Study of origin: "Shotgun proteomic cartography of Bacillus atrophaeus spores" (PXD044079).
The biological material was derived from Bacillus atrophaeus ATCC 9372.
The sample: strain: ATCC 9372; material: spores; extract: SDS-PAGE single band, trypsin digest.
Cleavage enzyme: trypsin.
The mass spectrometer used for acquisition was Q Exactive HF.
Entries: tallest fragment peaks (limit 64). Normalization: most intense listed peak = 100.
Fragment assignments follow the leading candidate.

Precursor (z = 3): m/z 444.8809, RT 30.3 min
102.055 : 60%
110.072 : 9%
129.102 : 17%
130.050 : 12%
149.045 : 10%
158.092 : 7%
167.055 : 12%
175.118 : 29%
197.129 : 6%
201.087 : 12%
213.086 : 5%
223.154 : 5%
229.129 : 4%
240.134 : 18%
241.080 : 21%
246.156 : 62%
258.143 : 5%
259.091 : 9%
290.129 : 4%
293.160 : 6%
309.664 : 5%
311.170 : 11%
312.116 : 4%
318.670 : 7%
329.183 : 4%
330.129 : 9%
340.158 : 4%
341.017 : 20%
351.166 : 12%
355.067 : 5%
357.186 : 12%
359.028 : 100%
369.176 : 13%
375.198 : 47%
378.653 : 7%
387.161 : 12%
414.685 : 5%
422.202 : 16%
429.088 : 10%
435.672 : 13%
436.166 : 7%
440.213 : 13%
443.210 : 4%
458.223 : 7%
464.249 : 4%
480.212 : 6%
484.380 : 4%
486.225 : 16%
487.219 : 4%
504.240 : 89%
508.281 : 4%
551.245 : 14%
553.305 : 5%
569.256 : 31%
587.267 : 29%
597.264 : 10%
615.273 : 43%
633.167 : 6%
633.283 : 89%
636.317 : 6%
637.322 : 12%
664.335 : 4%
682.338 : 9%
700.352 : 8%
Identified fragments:
175.118: y1
246.156: y2
375.198: y3
504.240: y4
633.283: y5
258.143: b2
329.183: b3
458.223: b4
587.267: b5
700.352: b6
158.092: y1-NH3
229.129: y2-NH3
357.186: y3-H2O
486.225: y4-H2O
615.273: y5-H2O
240.134: b2-H2O
311.170: b3-H2O
440.213: b4-H2O
569.256: b5-H2O
682.338: b6-H2O
102.055: a1
201.087: int. AE
241.080: int. EE-H2O
259.091: int. EE
312.116: int. AEE-H2O
330.129: int. AEE
443.210: int. AEEI
Assignment: EKAEEIEEEAR
ID confidence: 99%
Modifications: none
Elemental formula: C54H89N15O24
Precursor mass error: +0.3 ppm
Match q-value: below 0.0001
Protein's organism: Bacillus atrophaeus
Stretches of unproven order: E1-K2